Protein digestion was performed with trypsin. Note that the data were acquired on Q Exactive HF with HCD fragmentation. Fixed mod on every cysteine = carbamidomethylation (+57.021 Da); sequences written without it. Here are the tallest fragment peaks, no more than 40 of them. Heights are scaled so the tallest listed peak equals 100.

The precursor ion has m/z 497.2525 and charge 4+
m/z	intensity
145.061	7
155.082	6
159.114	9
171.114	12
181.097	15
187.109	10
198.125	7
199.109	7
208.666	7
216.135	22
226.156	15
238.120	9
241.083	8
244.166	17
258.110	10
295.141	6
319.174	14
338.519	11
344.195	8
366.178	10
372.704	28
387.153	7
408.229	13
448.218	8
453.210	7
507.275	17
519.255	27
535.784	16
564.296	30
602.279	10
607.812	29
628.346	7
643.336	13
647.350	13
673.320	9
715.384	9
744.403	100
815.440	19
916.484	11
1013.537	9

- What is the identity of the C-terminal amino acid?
  R, arginine.

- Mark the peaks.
  y3 +SGR (319.174) | y4 +E (448.218) | y5 +A (519.255) | y6 +K (647.350) | y7 +P (744.403) | y7++ (372.704) | y8 +A (815.440) | y8++ (408.229) | y9 +T (916.484) | y10 +P (1013.537) | y10++ (507.275) | y10+++ (338.519) | y11++ +G (535.784) | y12++ +G (564.296) | y13++ +S (607.812) | y14++ +A (643.336) | b2 +VS (187.109) | a2 (159.114) | int SG (145.061) | int GP (155.082) | int PT-CO (171.114) | int PT-H2O (181.097) | int SK-H2O (198.125) | int PT (199.109) | int SK (216.135) | int PK (226.156) | int QE (258.110) | int SKQ (344.195) | int QEE (387.153)

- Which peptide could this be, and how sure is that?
  VSKQEEASGGPTAPKAESGR (99%)

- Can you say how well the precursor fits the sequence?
  Compared with the calculated m/z (497.2526), the error amounts to -0.3 ppm.

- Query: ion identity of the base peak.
  Peak m/z 744.403 -> y7: the last 7 residues (PKAESGR), charge 1+.

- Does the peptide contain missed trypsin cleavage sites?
  Missed cleavages: 2; C-terminal to K3 and K15.